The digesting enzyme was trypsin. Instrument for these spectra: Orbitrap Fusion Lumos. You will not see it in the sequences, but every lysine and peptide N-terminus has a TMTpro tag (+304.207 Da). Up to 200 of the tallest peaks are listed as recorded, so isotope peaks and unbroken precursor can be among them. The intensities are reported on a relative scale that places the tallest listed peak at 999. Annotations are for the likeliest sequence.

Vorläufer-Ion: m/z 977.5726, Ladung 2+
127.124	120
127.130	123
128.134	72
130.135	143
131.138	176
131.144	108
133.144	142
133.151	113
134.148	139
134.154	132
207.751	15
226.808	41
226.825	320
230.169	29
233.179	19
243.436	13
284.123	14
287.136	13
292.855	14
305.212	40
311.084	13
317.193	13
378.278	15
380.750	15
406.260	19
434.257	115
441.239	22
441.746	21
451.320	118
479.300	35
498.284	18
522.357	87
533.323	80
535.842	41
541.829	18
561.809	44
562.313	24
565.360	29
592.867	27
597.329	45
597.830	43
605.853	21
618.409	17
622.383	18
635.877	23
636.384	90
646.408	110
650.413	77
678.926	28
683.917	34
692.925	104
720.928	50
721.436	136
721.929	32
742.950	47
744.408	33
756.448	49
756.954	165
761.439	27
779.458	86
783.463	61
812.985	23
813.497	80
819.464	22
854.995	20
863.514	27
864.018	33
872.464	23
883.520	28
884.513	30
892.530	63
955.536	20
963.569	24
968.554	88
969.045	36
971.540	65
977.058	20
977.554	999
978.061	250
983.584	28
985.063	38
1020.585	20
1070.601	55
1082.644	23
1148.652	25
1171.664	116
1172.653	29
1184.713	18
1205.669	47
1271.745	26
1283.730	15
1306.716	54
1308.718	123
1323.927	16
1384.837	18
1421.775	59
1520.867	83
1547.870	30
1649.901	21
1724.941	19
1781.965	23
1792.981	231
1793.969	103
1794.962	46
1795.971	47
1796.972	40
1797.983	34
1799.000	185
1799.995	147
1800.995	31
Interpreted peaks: y(3) at 317.193; y(6) at 744.408; y(7) at 872.464; y(8) at 971.540; y(9) at 1070.601; y(10) at 1171.664; y(11) at 1308.718; y(12) at 1421.775; y(13) at 1520.867; b(1) at 434.257; b(2) at 533.323; b(3) at 646.408; b(4) at 783.463; b(5) at 884.513; b(6) at 983.584; b(7) at 1082.644; b(7)^2+ at 541.829; b(8)^2+ at 605.853; b(11)^2+ at 819.464; b(12)^2+ at 854.995; a(1) at 406.260; a(3) at 618.409; prec-18^2+ at 968.554; prec^2+ at 977.554; intact tag at 305.212; tag reporter at 127.124; tag reporter at 127.130; tag reporter at 128.134; tag reporter at 130.135; tag reporter at 131.138; tag reporter at 131.144; tag reporter at 133.144; tag reporter at 133.151; tag reporter at 134.148; tag reporter at 134.154; prec^2+ 13C at 978.061
Peptide candidates: {"EVLHTVVQWQLAAR": 0.90}
Intensity explained: 51% | Source protein: Large ribosomal subunit protein uL4 (rplD, P61061) | Taxon: Bdellovibrio bacteriovorus